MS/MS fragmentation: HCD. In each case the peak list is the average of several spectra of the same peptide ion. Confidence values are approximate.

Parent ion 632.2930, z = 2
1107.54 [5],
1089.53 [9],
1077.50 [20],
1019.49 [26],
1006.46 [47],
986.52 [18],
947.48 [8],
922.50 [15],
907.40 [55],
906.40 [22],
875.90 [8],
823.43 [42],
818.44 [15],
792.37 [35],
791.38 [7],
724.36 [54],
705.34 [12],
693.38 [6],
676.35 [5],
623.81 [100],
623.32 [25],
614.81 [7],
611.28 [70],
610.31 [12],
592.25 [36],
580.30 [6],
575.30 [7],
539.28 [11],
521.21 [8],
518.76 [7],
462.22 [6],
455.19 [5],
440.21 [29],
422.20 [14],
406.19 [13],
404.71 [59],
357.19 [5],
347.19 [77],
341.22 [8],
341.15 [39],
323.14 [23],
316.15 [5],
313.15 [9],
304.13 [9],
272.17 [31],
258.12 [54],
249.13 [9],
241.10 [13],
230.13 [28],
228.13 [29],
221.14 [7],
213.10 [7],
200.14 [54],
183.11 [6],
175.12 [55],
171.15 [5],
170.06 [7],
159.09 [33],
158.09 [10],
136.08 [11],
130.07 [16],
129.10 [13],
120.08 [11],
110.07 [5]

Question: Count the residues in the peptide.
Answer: Number of residues: 11.

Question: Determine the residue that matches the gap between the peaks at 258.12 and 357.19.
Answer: The spacing of 99.07 matches valine (V), whose residue mass is 99.07.

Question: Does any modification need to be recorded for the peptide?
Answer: Yes. Reportable: carbamidomethylation on C9.

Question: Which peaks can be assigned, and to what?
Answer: 175.12 is y1 +R, 406.19 is y3 +C(cam)A, 521.21 is y4 +D, 592.25 is y5 +A, 705.34 is y6 +I, 792.37 is y7 +S, 907.40 is y8 +D, 1006.46 is y9 +V, 1077.50 is y10 +A, 258.12 is b2 +WA, 357.19 is b3 +V, 158.09 is y1-17, 230.13 is a2, 316.15 is internal DSI, 159.09 is immonium W

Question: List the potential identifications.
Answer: WAVDSIADC(cam)AR (confidence 0.99)

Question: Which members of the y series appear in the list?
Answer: y1, y3, y4, y5, y6, y7, y8, y9 and y10.